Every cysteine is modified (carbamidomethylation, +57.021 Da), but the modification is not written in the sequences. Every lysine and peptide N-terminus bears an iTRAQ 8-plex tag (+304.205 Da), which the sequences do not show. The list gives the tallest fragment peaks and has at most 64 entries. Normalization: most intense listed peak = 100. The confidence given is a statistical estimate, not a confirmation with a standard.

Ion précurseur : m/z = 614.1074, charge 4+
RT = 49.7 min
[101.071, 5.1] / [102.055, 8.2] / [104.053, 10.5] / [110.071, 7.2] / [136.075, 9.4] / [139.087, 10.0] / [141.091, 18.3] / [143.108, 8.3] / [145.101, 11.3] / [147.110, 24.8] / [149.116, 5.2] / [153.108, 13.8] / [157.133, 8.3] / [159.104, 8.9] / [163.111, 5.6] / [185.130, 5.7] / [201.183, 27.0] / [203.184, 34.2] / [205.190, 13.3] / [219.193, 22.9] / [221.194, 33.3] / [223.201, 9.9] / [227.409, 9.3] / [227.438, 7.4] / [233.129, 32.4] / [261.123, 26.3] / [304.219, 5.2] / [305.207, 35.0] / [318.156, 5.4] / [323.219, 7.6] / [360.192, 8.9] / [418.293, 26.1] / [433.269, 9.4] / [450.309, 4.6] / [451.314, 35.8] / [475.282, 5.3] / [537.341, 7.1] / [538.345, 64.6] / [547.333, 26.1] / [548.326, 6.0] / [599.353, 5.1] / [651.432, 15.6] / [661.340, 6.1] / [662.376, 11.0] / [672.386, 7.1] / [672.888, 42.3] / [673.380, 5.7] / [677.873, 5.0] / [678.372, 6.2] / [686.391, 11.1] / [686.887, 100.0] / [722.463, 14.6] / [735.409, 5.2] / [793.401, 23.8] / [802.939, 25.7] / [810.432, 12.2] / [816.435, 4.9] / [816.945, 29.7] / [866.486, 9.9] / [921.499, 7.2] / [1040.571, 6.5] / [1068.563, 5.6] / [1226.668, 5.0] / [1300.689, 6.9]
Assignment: LEMDKFPYVALSK
Estimated confidence: 99%
Modifications: only the fixed ones
Molecular formula: C93[13C]21H185N24[15N]3O29S
Monoisotopic mass: 2452.4168 Da
Precursor mass error: -6.6 ppm
Matched intensity: 39%
Cleavages seen: 11 of 12
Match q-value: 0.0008
Precursor neutral mass: 2452.400 Da
Peak identities: imm(E) at 102.06; imm(M) at 104.05; imm(Y) at 136.08; b1 at 418.29; y1 at 451.31; y2 at 538.35; b2 at 547.33; y3 at 651.43; b6-H2O++ at 677.87; b3 at 678.37; b6++ at 686.89; y4 at 722.46; b7++ at 735.41; b4 at 793.40; b8++ at 816.95; b9++ at 866.49

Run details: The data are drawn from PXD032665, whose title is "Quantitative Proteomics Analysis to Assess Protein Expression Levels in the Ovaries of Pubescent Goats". The sample material stems from Capra hircus. Sample conditions: strain: Anhui white goat; material: ovary; itraq mix: prepubertal and pubertal ovaries. Proteolysis: trypsin. Measurements were performed with Q Exactive HF as the instrument.